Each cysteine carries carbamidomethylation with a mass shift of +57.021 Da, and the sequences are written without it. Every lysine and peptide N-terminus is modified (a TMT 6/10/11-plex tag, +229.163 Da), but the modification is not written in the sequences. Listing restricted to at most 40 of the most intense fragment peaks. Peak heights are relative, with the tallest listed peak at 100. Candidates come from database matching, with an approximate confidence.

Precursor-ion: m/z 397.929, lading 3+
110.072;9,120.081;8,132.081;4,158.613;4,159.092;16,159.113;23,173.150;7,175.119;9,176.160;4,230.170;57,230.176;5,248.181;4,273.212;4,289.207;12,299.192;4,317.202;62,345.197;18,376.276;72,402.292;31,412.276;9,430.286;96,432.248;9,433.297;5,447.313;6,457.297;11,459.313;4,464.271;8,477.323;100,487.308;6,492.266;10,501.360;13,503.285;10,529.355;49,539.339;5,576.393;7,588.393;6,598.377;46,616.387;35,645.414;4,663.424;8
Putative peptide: SLVSVTK, 99%
Modified residues: only the fixed ones | Explained intensity: 76% | Backbone bonds with an ion: 6 of 6 | Precursor neutral mass: 1190.765 Da | Order taken from the database: none
Peaks accounted for:
376.276	y1
477.323	y2
576.393	y3
663.424	y4
317.202	b1
430.286	b2
529.355	b3
616.387	b4
459.313	y2-H2O
645.414	y4-H2O
412.276	b2-H2O
598.377	b4-H2O
289.207	a1
402.292	a2
501.360	a3
588.393	a4
230.170	cleaved tag

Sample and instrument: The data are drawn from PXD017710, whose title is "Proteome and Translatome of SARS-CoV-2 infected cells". The origin of the sample is Homo sapiens. The sample: run type: fraction series; material: cells; fraction: 6. Cleaved with trypsin. Data were collected with HCD fragmentation on Q Exactive HF.